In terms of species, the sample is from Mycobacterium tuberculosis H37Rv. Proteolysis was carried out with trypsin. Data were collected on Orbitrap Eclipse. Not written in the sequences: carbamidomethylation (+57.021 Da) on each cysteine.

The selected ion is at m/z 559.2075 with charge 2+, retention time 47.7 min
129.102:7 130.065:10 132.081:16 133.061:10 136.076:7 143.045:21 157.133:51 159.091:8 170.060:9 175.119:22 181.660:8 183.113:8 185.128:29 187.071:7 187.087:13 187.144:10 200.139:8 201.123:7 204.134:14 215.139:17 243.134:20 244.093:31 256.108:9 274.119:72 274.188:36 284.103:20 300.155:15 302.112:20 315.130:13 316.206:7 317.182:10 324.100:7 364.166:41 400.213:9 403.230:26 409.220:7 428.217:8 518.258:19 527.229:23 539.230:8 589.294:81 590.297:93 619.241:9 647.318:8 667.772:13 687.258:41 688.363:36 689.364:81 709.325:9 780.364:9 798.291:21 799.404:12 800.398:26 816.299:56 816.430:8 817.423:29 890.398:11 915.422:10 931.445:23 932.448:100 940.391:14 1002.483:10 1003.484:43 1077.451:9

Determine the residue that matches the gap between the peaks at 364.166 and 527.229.
Measured gap 163.063 versus residue mass 163.063: a match to tyrosine (Y).

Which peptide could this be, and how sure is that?
DWECYCGK
Probability correct: 0.99

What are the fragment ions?
m/z 204.134: y2
m/z 364.166: y3
m/z 527.229: y4
m/z 687.258: y5
m/z 816.299: y6
m/z 302.112: b2
m/z 129.102: y1-18
m/z 798.291: y6-18
m/z 284.103: b2-18
m/z 274.119: a2
m/z 136.076: Y immonium
m/z 159.091: W immonium
Probable second peptide in the scan: IEVPCHCAGAGDAYR/3 at m/z 559.25, with y1 175.119, b2 243.134, y3 409.220, y7 709.325, y8 780.364, y9 940.391, y10 1077.451